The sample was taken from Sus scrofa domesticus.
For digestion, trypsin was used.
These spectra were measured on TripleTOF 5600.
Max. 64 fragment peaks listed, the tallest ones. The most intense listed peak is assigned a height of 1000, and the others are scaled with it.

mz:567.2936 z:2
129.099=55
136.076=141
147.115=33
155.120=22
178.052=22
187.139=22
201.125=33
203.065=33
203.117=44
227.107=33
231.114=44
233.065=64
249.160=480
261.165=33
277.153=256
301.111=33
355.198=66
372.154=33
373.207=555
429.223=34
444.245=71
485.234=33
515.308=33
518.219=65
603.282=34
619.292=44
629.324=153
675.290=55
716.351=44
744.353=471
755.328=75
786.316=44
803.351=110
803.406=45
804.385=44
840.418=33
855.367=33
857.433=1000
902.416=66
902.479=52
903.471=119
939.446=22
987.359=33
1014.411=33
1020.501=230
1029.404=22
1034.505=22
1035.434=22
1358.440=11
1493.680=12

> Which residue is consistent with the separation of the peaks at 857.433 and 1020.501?
The gap amounts to 163.068; the matching residue is tyrosine (Y) at residue mass 163.063.

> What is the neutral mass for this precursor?
First m/z − 1.00728, then × 2: 1132.573 Da.

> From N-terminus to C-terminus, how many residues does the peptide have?
It contains 10 residues.

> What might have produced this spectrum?
LYIDNAAPEK
Match probability: 99%

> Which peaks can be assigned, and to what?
{"y8": 857.433, "y3": 373.207, "a2": 249.160, "y7": 744.353, "b2": 277.153, "y9": 1020.501, "y6": 629.324, "immonium Y": 136.076, "y4": 444.245, "y3-H2O": 355.198, "y8++": 429.223, "y1": 147.115, "internal DNAA": 372.154, "b8-H2O": 840.418}

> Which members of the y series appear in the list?
y1, y3, y4, y6, y7, y8 and y9.

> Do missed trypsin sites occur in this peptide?
Missed sites: 0.

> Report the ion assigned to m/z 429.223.
The identity of the m/z 429.223 peak is y8++: the last 8 residues (IDNAAPEK), charge 2+.